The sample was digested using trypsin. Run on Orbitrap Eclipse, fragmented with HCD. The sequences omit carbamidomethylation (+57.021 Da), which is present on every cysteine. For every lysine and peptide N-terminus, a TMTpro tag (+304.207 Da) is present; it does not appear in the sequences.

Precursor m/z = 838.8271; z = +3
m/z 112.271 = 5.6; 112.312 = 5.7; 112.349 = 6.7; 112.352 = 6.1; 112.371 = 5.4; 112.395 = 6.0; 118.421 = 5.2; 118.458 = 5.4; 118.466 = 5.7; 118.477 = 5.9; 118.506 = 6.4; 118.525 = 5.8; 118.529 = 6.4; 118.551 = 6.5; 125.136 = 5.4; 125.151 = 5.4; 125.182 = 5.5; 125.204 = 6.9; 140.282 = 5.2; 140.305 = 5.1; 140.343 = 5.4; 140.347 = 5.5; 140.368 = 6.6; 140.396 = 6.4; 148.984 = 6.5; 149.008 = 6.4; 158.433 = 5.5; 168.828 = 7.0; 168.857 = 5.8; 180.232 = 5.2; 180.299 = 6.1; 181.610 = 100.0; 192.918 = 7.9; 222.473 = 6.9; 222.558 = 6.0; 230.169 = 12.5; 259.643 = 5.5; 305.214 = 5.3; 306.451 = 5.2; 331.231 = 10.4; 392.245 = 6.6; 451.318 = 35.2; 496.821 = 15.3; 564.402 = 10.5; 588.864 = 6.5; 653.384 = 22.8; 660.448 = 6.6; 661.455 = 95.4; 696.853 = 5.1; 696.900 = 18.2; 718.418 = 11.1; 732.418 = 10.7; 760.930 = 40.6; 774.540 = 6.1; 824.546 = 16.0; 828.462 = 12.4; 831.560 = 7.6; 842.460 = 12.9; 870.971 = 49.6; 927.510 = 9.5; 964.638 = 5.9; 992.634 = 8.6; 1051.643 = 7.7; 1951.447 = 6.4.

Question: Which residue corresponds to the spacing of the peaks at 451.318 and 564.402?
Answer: Gap of 113.084 observed, consistent with residue mass 113.084 for leucine or isoleucine (L/I).

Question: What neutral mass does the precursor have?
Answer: Result 2513.459 Da; calc: (m/z − 1.00728) × 3.

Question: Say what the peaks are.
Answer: 451.318 y1+ +K, 564.402 y2+ +L, 661.455 y3+ +P, 331.231 y3++, 774.540 y4+ +I, 831.560 y5+ +G, 1051.643 y7+ +GY, 392.245 b1+ +S, 824.546 b2+ +K, 992.634 b4+ +PA, 496.821 b4++, 588.864 b6++ +PS, 653.384 b7++ +E, 696.900 b8++ +S, 732.418 b9++ +A, 760.930 b10++ +G, 842.460 b11++ +Y, 870.971 b12++ +G, 927.510 b13++ +I, 964.638 a4+, 305.214 cleaved tag

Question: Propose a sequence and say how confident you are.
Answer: SKPAPSESAGYGIPLK
Assignment confidence: 99%

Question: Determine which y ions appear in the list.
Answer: y1, y2, y3, y4, y5 and y7.

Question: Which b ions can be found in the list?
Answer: b1, b2, b4, b6, b7, b8, b9, b10, b11, b12 and b13.